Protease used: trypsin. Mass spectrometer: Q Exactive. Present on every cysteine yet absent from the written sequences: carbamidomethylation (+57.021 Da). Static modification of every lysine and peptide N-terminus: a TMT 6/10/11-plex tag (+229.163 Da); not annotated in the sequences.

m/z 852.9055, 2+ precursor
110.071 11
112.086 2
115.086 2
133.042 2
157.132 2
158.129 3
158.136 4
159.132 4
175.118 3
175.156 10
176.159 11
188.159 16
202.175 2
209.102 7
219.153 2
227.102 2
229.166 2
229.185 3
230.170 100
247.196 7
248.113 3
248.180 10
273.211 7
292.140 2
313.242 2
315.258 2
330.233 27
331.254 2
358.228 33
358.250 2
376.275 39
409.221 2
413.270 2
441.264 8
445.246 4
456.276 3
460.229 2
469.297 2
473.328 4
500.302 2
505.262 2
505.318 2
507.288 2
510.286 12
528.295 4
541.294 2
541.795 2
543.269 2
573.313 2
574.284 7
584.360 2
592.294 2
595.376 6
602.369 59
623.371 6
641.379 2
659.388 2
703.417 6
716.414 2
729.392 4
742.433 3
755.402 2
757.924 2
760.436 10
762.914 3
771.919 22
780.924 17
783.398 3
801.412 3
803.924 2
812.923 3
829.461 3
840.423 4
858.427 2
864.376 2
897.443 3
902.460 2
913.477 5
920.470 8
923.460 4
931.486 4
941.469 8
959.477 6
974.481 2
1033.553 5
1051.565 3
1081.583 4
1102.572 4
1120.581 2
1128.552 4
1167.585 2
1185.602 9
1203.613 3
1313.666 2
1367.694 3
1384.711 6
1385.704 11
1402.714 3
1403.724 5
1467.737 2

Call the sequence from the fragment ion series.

Precursor (2+) at m/z 852.9055: neutral mass 1703.796 Da.

y ladder, starting at 19.018 for water plus a proton, read from the C-terminus:
y1 376.275: +357.257 = K(+229.16)
y2 505.318: +129.043 = E
y3 602.369: +97.051 = P
y4 703.417: +101.048 = T
y5 760.436: +57.019 = G
y6 920.470: +160.034 = C(+57.02)
y7 1033.553: +113.083 = L/I
Interval from the last y ion to the full peptide (MH+): 671.25 = an open gap

b fragments, read from the N-terminus, starting with one proton (1.007):
b1 358.228: +357.221 = Q with the terminal +229.16
b2 505.262: +147.034 = M(+15.99)

Across the two ladders, b 505.262 to the complement of y 1033.553: 167.00 = S(+79.97)

The spectrum is assigned to QM[+15.9949]S[+79.9663]LCGTPEK, calculated mass 1703.803 Da. The mass differences alone cannot distinguish L from I.

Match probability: 99%
Fragment ions: 133.042 (immonium C(cam)), 230.170 (tag ion), 330.233 (a1+), 358.228 (b1+), 376.275 (y1+), 441.264 (b2-CH4SO+), 505.262 (b2+), 505.318 (y2+), 574.284 (b3-H3PO4+), 584.360 (y3-H2O+), 602.369 (y3+), 703.417 (y4+), 742.433 (y5-H2O+), 760.436 (y5+), 803.924 (parent-H3PO4++), 902.460 (y6-H2O+), 920.470 (y6+), 1033.553 (y7+), 1102.572 (y8-H3PO4+)